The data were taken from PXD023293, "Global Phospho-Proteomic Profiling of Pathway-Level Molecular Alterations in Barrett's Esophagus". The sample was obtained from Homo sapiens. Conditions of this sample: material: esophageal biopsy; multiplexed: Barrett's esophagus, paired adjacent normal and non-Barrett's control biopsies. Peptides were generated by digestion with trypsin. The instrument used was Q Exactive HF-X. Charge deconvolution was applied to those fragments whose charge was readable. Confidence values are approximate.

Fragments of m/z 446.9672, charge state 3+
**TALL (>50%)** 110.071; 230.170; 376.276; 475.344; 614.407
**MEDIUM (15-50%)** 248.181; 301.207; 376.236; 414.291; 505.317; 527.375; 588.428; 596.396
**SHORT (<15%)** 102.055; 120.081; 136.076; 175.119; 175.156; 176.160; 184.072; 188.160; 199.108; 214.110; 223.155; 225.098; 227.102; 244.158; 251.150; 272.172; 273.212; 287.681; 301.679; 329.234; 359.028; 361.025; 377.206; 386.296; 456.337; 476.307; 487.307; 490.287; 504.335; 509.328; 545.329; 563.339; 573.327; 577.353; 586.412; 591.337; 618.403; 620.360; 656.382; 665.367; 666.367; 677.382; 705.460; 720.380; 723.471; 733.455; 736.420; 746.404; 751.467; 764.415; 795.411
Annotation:
immonium H: 110.07
internal-HL-CO: 223.16
internal-SH: 225.10
whole tag: 230.17
internal-HL: 251.15
a1: 273.21
b1: 301.21
b5^2+: 376.24
y1: 376.28
a2: 386.30
b2: 414.29
y2: 475.34
b3: 527.38
a4: 586.41
y3: 588.43
b4-H2O: 596.40
b4: 614.41
a5: 723.47
b5-H2O: 733.46
b5: 751.47
Peptide matches:
- [+229.1629]-AILSHLVK[+229.1629] (confident)
Molecular formula: C57[13C]8H113N13[15N]2O14 | Error: -0.2 ppm | Precursor neutral mass: 1337.880 Da | Stretches of unproven order: none